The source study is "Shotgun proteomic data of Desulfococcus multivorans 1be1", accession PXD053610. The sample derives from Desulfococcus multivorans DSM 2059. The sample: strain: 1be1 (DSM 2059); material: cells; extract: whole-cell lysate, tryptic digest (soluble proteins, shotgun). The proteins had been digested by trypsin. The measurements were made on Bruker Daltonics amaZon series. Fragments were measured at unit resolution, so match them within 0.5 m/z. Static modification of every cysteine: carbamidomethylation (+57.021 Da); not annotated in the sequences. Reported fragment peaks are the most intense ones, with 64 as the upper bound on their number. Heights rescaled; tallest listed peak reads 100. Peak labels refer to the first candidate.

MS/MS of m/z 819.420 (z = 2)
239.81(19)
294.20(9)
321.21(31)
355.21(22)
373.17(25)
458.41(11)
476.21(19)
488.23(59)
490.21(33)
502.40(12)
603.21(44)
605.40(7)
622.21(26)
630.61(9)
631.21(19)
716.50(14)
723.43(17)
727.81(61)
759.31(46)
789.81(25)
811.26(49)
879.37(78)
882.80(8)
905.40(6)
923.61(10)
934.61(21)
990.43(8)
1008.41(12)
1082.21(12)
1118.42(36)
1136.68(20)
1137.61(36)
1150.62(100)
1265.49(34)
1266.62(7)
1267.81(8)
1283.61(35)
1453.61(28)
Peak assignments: 373.17 -> y3 | 488.23 -> y4 | 603.21 -> y5 | 716.50 -> y6 | 879.37 -> y7 | 1008.41 -> y8 | 1136.68 -> y9 | 1283.61 -> y10 | 1453.61 -> y12 | 727.81 -> y12²⁺ | 355.21 -> b4 | 502.40 -> b5 | 630.61 -> b6 | 759.31 -> b7 | 1150.62 -> b10 | 1265.49 -> b11 | 990.43 -> y8-H2O | 905.40 -> b8-NH3 | 811.26 -> precursor-NH3²⁺
Leading candidate: ALGLFQEYIDDPEK
Confidence: 0.99
Modifications: none; Molecular formula: C75H112N16O25; Calculated monoisotopic mass: 1636.7985 Da; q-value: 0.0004; Organism: Desulfococcus multivorans; Order not fixed by the main ion series: A1-L2, G3-L4, P12-K14